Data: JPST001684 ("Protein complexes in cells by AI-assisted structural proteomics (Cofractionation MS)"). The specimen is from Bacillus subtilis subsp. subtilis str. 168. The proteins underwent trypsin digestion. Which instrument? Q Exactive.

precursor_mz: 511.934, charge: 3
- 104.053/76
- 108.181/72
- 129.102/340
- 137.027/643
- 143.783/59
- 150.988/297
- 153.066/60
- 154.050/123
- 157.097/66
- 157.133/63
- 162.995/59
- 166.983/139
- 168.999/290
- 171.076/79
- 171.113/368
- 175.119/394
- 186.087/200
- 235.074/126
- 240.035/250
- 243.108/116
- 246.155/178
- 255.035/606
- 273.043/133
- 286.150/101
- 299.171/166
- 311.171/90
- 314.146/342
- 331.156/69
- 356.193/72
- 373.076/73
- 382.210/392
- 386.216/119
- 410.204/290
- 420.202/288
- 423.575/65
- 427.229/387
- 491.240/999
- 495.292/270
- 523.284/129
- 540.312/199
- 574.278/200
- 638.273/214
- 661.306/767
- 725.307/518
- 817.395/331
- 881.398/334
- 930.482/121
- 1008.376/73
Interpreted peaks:
175.119  y1
246.155  y2
420.202  y3
491.240  y4
638.273  y5
725.307  y6
881.398  y8
171.113  b2
356.193  b4
427.229  b5
540.312  b6
574.278  y5-CH4SO
661.306  y6-CH4SO
817.395  y8-CH4SO
930.482  y9-CH4SO
410.204  b5-NH3
523.284  b6-NH3
243.108  int. GAN
299.171  int. NAI
314.146  int. GANA
104.053  imm. M
First choice: LGANAILGVSM[+15.9949]AC[+71.0371]AR
ID confidence: highly likely
Source protein: Enolase (eno, P37869)
Location: 106-120
Taxon: Bacillus subtilis
Neutral mass: 1532.780 Da